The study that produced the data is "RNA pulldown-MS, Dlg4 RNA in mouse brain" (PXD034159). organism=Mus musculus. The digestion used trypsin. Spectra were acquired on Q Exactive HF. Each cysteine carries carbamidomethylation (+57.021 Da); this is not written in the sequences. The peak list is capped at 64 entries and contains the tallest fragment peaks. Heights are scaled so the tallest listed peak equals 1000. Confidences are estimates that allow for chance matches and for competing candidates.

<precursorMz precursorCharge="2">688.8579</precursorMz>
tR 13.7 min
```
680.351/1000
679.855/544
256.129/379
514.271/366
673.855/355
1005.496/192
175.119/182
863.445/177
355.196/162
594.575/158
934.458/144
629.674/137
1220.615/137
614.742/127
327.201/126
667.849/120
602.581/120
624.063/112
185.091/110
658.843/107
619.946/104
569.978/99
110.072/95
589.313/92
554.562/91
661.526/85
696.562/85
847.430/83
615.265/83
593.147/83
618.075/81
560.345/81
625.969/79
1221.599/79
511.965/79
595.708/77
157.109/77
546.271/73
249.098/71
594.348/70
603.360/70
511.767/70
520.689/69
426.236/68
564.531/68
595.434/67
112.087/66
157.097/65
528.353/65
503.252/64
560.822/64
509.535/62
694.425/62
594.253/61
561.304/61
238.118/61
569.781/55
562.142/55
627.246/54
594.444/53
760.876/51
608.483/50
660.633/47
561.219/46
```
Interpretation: SPAVASGHRPGAGGR (0.90)
Mods: none; Intensity explained: 52%; Bonds covered: 6 of 14; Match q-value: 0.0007; From protein: Intracellular hyaluronan-binding protein 4 (Habp4, Q9JKS5); Taxon: Mus musculus; Order not shown by the fragments: S1-P2, S6-R9, P10-G14
What each peak is: y(1) (175.119) | y(6) (514.271) | y(11)^2 (511.767) | y(12)^2 (561.304) | b(2) (185.091) | b(3) (256.129) | b(4) (355.196) | b(5) (426.236) | b(9) (863.445) | y(1)-H2O (157.109) | y(9)-NH3 (847.430) | y(10)-NH3 (934.458) | y(11)-NH3 (1005.496) | y(11)-NH3^2 (503.252) | b(3)-H2O (238.118) | a(2) (157.097) | a(4) (327.201) | prec-H2O^2 (679.855) | prec-NH3^2 (680.351) | imm(H) (110.072) | imm(R-NH3) (112.087)